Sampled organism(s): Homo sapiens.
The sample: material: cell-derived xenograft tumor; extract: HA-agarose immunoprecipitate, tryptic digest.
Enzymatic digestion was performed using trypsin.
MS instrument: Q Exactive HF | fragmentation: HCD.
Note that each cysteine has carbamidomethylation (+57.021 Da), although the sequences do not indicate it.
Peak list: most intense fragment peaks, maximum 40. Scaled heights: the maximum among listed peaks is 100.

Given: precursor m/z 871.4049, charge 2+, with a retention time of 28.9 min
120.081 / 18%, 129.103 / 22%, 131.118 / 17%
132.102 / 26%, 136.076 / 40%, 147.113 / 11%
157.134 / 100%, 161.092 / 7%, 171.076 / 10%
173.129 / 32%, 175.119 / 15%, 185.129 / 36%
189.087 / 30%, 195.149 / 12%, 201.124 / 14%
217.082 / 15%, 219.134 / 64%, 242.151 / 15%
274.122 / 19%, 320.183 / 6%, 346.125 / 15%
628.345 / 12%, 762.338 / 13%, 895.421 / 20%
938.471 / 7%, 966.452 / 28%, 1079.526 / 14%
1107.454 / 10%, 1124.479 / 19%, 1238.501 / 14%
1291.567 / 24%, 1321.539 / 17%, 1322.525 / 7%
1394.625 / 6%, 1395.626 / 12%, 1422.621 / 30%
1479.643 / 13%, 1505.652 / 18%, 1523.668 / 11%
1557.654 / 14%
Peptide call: AISEELDHALN[-17.0265]DMTSI
Confidence: medium, 75%
Observed mass: 1740.795 Da
Fragment ions: 132.102 y1, 157.134 a2, 161.092 internal TS-CO, 171.076 internal TS-H2O, 185.129 b2, 189.087 internal TS, 201.124 y2-H2O, 217.082 internal SE, 219.134 y2, 320.183 y3, 346.125 internal SEE, 762.338 b14 2+, 895.421 b8, 966.452 b9, 1079.526 b10, 1291.567 b12, 1394.625 a13, 1422.621 b13, 1505.652 b14-H2O, 1523.668 b14